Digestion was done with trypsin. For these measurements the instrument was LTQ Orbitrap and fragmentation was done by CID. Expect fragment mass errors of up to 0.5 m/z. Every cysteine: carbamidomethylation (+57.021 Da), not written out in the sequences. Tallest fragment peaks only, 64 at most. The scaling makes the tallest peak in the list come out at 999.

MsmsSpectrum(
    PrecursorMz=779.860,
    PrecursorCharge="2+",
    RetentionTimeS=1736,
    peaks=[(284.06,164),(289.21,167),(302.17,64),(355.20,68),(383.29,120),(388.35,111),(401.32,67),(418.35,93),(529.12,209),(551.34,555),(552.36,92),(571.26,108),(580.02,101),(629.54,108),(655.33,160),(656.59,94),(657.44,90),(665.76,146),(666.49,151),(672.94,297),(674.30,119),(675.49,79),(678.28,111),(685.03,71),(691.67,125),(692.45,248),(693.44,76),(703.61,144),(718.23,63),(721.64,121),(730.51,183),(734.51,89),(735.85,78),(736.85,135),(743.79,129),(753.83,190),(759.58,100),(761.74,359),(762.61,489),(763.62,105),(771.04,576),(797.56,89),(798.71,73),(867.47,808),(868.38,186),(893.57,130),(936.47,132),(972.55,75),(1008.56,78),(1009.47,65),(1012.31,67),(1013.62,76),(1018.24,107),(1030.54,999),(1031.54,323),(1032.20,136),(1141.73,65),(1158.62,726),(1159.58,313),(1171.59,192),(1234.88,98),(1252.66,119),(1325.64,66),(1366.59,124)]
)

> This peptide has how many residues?
It contains 13 residues.

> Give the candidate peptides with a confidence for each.
VDSVQYSNDYVNR
Estimated confidence: confident, 99%

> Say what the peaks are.
289.21 → y2
302.17 → b3
383.29 → b4-H2O
388.35 → y3
401.32 → b4
551.34 → y4
552.36 → y4 M+1
580.02 → y9^2+
629.54 → y10^2+
666.49 → y5
672.94 → y11^2+
674.30 → b6-H2O
692.45 → b6
693.44 → b6 M+1
730.51 → y12^2+
771.04 → precursor-H2O^2+
867.47 → y7
868.38 → y7 M+1
893.57 → b8
1008.56 → b9
1013.62 → y8-NH3
1030.54 → y8
1031.54 → y8 M+1
1158.62 → y9
1159.58 → y9 M+1
1171.59 → b10
1252.66 → b11-H2O
1366.59 → b12-H2O

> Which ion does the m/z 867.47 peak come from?
The ion observed at m/z 867.47 is y7. It represents the last 7 residues (SNDYVNR), charge 1+.

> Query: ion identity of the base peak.
Ion: y8. m/z: 1030.54. Corresponds to the last 8 residues (YSNDYVNR), charge 1+.

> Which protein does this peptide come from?
Leucine-binding protein domain-containing protein (ACA1_109120, L8GCL7), residues 515 to 527.

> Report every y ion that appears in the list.
y2, y3, y4, y5, y7, y8, y9, y10, y11 and y12.